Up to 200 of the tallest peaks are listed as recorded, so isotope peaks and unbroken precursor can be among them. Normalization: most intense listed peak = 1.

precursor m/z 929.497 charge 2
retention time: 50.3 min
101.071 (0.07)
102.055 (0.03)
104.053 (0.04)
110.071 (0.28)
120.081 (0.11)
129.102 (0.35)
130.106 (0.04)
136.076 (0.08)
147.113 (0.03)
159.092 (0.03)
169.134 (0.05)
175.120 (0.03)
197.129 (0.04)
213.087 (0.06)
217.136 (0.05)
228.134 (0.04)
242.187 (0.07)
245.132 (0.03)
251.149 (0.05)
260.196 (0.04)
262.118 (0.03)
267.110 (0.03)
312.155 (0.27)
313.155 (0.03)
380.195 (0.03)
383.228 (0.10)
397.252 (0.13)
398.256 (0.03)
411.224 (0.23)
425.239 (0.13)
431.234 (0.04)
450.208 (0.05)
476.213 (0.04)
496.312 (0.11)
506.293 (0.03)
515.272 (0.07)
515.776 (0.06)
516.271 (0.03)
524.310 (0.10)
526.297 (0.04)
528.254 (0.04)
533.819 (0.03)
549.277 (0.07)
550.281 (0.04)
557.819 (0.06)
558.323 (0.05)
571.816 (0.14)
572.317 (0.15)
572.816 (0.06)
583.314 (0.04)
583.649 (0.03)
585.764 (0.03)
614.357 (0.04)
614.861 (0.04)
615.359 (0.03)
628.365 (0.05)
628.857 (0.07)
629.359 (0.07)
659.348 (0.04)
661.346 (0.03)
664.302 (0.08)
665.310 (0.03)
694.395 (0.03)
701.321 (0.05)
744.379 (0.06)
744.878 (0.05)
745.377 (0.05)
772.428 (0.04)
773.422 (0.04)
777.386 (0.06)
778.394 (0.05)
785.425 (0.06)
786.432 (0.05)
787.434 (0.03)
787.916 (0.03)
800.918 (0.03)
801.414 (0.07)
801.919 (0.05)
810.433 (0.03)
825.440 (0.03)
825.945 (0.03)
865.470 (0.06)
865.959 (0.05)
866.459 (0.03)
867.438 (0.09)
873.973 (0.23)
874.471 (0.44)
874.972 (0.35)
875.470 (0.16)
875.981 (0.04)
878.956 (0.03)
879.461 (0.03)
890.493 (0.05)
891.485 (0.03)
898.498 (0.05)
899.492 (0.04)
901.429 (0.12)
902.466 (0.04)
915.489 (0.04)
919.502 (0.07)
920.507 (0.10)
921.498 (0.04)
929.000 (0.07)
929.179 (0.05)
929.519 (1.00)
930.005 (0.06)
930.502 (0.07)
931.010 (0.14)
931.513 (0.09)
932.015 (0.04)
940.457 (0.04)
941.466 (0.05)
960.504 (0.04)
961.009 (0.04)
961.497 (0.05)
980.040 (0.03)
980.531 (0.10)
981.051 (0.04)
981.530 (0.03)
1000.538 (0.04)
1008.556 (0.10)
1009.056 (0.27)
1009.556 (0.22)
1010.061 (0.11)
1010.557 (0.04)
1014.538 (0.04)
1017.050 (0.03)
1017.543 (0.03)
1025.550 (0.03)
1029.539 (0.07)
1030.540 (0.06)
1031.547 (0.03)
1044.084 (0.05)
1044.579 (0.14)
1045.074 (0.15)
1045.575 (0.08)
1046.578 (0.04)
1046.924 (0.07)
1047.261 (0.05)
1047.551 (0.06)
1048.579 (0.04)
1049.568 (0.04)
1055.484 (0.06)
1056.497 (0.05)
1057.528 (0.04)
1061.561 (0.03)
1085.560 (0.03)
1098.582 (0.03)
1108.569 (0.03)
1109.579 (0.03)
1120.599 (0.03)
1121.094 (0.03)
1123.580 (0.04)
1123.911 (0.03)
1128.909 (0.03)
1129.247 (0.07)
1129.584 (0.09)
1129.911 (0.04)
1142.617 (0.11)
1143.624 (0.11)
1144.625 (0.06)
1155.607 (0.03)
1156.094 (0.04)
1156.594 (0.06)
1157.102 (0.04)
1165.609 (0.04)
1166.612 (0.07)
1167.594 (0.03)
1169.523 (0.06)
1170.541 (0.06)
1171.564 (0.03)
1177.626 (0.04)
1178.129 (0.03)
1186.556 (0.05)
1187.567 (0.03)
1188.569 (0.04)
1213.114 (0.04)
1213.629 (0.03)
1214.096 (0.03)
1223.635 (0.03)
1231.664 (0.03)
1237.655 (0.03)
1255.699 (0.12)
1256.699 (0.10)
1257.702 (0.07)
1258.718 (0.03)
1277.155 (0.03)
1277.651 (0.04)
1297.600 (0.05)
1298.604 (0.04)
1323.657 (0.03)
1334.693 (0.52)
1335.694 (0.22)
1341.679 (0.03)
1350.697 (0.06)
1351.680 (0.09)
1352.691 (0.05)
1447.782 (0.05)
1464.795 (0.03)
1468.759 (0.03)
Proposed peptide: VPDVIPAWLGLQAYGMK
Match confidence: 0.99
Other possibilities: none found
Molecular formula: C88H136N20O22S | Theoretical neutral mass: 1856.9859 Da | Explained intensity: 21% | Cleavages seen: 10 of 16 | Protein: Tetratricopeptide TPR_2 repeat protein (Amuc_1240, B2URI0) | Position in protein: 599-615 | Taxon: Akkermansia muciniphila | Order taken from the database: V1-P2, L11-M16
Matched peaks: 147.11 y1 | 810.43 y7 | 867.44 y8 | 980.53 y9 | 1166.61 y10 | 1237.66 y11 | 1334.69 y12 | 1447.78 y13 | 197.13 b2 | 312.16 b3 | 411.22 b4 | 524.31 b5 | 1048.58 b10 | 129.10 y1-H2O | 659.35 y12-NH3^2+ | 506.29 b5-H2O | 169.13 a2 | 383.23 a4 | 496.31 a5 | 920.51 precursor-H2O^2+ | 425.24 int. PDVI | 101.07 Q immonium | 104.05 M immonium | 136.08 Y immonium | 159.09 W immonium | 130.11 y1-H2O M+1 | 981.53 y9 M+1 | 1335.69 y12 M+1
Another precursor seems to contribute: VDFNVPLKDGEITNDARIVAALPTIKFLLDQGAR, charge 4, m/z 928.26; its peaks: 175.12 y1 | 431.23 y4 | 476.21 b4 | 772.43 y7 | 785.43 b7 | 919.50 y8 | 1085.56 b10

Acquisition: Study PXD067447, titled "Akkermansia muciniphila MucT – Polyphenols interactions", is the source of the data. Organism of origin: Akkermansia muciniphila ATCC BAA-835. For digestion, trypsin was used. Instrument and fragmentation method: Orbitrap Exploris 480, HCD.